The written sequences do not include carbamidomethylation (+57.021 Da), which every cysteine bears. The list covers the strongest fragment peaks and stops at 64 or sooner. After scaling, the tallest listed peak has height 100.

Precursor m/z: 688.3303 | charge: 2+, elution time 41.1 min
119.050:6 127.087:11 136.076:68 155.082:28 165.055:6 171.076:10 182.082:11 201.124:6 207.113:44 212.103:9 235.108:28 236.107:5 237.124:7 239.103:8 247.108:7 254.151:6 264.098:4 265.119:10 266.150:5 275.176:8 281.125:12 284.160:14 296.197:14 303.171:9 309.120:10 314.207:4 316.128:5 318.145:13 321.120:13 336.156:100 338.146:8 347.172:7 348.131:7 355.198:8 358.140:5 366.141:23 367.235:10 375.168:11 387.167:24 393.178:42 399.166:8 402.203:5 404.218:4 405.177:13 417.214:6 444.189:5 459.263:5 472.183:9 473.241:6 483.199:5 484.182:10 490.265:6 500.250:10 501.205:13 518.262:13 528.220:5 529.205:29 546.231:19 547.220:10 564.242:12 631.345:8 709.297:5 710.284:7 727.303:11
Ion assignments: GP-CO internal at 127.087; imm(Y) at 136.076; GP internal at 155.082; y1+ at 182.082; SI internal at 201.124; a2+ at 207.113; GPG internal at 212.103; b2+ at 235.108; YT-CO internal at 237.124; y2+ at 239.103; YT-H2O internal at 247.108; YT internal at 265.119; SIL-H2O internal at 296.197; SIL internal at 314.207; b3-H2O+ at 318.145; b3+ at 336.156; y4-H2O+ at 375.168; y4+ at 393.178; b4-H2O+ at 405.177; b5-H2O+ at 518.262; y6-NH3+ at 547.220; y6+ at 564.242; b6-H2O+ at 631.345; y7-NH3+ at 710.284; y7+ at 727.303
Call: AYTSILYGNGPGY (0.99)
Intensity explained: 58% | Backbone bonds with an ion: 7 of 12 | Species: Homo sapiens | Observed mass: 1374.646 Da | Order taken from the database: A1-Y2, S4-L6, G8-N9, G10-P11

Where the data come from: The sample was prepared from Homo sapiens. Fragmentation used: HCD.